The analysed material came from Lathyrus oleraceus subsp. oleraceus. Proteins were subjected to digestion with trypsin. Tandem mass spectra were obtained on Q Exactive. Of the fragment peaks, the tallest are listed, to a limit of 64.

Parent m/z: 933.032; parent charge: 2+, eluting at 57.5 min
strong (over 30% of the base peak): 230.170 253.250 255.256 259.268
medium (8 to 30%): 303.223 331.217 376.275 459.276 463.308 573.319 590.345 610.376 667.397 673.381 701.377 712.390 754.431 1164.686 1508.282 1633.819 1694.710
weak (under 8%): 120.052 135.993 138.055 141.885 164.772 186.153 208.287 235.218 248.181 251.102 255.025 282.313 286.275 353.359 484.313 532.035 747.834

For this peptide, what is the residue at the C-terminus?
Lysine [K].

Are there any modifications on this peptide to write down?
Yes. Modification(s): a TMT 6/10/11-plex tag on the N-terminus and a TMT 6/10/11-plex tag on K13.

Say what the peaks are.
y1 +K(tmt) = 376.275 | y2 +S = 463.308 | y3 +F = 610.376 | y4 +G = 667.397 | y5 +S = 754.431 | y9 = 1164.686 | b1 +(tmt)-T = 331.217 | b2 +Q = 459.276 | b3 +N = 573.319 | b4 +Q = 701.377 | a1 = 303.223 | a4 = 673.381 | intact tag = 230.170

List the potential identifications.
(tmt)-TQNQPSLLSGFSK(tmt) 0.99

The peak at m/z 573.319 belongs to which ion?
You are looking at b3 at m/z 573.319, which corresponds to the first 3 residues (TQN), charge 1+.

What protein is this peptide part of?
Cupin type-1 domain-containing protein (KIW84_033460, A0A9D5B356, Pisum sativum), residues 163 to 175; number of other genes with the same peptide: 7.